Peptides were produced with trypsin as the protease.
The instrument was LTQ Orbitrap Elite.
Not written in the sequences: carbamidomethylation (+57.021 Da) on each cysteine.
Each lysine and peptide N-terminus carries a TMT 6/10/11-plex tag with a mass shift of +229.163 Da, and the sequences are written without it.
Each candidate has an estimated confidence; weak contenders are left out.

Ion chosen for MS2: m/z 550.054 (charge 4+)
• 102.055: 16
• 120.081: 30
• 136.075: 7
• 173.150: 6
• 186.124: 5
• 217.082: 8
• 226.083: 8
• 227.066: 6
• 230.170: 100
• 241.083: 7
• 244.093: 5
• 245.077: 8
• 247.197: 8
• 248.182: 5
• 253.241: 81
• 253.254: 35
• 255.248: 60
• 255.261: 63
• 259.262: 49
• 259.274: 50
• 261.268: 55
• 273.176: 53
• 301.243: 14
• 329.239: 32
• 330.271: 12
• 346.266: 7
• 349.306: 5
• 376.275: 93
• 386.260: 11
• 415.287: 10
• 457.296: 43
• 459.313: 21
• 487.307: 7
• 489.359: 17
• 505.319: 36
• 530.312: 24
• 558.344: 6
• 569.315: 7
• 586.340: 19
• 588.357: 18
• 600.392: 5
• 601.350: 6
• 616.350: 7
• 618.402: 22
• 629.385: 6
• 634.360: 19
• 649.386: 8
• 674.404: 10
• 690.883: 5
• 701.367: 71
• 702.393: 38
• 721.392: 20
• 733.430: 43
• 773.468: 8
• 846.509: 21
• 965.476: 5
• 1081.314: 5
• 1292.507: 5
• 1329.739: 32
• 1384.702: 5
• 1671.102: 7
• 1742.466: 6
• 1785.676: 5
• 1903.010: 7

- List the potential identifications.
  VQEDVGKDFSEEK (99%)

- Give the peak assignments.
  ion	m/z
whole tag	230.17
y1	376.28
b4	701.37
b2	457.30
y2	505.32
b8	1329.74
b1	329.24
imm F	120.08
int(GKD)	530.31
y4	721.39
y3	634.36
b3	586.34
imm E	102.06
a1	301.24
b3-NH3	569.32
y3-H2O	616.35
y2-H2O	487.31
a3	558.34
int(DVGK)	629.39
y6-H2O	965.48

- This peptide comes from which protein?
  Citrate synthase (MGAL_10B048303, A0A8B6C153), residues 319 to 331.

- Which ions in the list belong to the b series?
  b1, b2, b3, b4 and b8.

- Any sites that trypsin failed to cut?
  1 missed: after K7.